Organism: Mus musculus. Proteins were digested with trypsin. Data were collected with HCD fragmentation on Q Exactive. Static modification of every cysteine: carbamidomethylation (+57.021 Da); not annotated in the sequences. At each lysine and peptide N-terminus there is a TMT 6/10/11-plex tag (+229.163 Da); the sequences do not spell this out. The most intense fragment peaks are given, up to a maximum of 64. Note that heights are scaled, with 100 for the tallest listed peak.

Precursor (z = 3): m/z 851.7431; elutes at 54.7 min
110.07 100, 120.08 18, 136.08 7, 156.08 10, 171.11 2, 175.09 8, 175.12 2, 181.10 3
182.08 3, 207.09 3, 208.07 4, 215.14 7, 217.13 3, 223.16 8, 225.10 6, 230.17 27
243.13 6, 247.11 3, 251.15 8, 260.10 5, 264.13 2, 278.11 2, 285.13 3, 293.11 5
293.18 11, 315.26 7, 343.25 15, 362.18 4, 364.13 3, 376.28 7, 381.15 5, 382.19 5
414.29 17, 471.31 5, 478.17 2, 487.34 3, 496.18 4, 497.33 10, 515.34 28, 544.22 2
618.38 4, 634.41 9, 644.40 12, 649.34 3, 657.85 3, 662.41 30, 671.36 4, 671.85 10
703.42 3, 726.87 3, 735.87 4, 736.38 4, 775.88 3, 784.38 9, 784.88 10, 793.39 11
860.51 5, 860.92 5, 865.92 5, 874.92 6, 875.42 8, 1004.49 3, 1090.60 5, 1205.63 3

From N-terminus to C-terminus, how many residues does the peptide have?
The peptide has 19 residues.

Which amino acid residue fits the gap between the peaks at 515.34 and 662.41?
Observed 147.07, residue mass 147.07, matched to phenylalanine (F).

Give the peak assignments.
182.08 [y1]; 343.25 [b1]; 414.29 [b2]; 515.34 [b3]; 662.41 [b4]; 860.51 [b6]; 1090.60 [b8]; 1205.63 [b9]; 671.85 [b10++]; 735.87 [b11++]; 793.39 [b12++]; 874.92 [b13++]; 293.11 [y2-H2O]; 497.33 [b3-H2O]; 644.40 [b4-H2O]; 726.87 [b11-H2O++]; 784.38 [b12-H2O++]; 865.92 [b13-H2O++]; 315.26 [a1]; 487.34 [a3]; 634.41 [a4]; 215.14 [int. IE-CO]; 223.16 [int. HI-CO]; 243.13 [int. IE]; 251.15 [int. HI]; 285.13 [int. FH]; 381.15 [int. N[Deamidated]HQ]; 382.19 [int. PFH]; 496.18 [int. N[Deamidated]HQD]; 110.07 [imm. H]; 120.08 [imm. F]; 136.08 [imm. Y]; 230.17 [intact tag]; 736.38 [b11++ iso1]; 784.88 [b12-H2O++ iso1]; 875.42 [b13++ iso1]

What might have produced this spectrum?
LATFPTTEN[Deamidated]HQDYPFHIEY
Reliability: 95%
Alternative assignments: none

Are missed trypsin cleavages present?
Zero missed sites.